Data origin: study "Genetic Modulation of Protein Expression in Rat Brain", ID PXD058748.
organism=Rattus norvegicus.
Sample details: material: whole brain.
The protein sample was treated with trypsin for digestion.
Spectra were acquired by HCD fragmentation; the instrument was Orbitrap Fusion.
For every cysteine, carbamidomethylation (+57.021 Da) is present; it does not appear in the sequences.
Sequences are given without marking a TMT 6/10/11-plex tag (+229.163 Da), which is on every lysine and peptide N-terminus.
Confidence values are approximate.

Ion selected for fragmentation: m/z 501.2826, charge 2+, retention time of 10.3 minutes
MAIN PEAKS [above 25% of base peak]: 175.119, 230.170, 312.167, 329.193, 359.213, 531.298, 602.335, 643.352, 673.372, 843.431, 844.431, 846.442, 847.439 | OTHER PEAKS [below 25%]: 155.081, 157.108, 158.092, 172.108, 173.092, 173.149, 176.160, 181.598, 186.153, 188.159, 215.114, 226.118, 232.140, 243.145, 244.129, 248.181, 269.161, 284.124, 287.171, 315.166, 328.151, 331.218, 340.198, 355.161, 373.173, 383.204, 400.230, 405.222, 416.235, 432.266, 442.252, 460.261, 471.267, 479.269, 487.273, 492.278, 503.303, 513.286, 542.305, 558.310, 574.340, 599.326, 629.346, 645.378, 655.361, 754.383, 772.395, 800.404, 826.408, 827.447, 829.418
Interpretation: ETAAAPGR
ID confidence: 0.99
Also possible: none close
Modified residues: only the fixed ones; Formula: C39[13C]4H73N12[15N]O14; Mass error: +0.2 ppm; Intensity explained: 69%; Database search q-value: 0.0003; Source protein: Microtubule-associated protein 6 (Map6, Q63560); Order not fixed by the main ion series: none
Assignments:
ion	m/z
internal PG	155.08
y(1)-18	157.11
y(1)-17	158.09
internal TA	173.09
y(1)	175.12
y(2)-17	215.11
internal APG	226.12
tag ion	230.17
y(2)	232.14
internal TAA	244.13
y(3)-17	312.17
internal TAAA	315.17
y(3)	329.19
a(1)	331.22
b(1)	359.21
y(4)-17	383.20
y(4)	400.23
a(2)	432.27
b(2)-18	442.25
b(2)	460.26
y(5)	471.27
prec-18^2	492.28
a(3)	503.30
b(3)-18	513.29
b(3)	531.30
y(6)	542.31
a(4)	574.34
b(4)	602.34
y(7)	643.35
a(5)	645.38
b(5)-18	655.36
b(5)	673.37
b(7)	827.45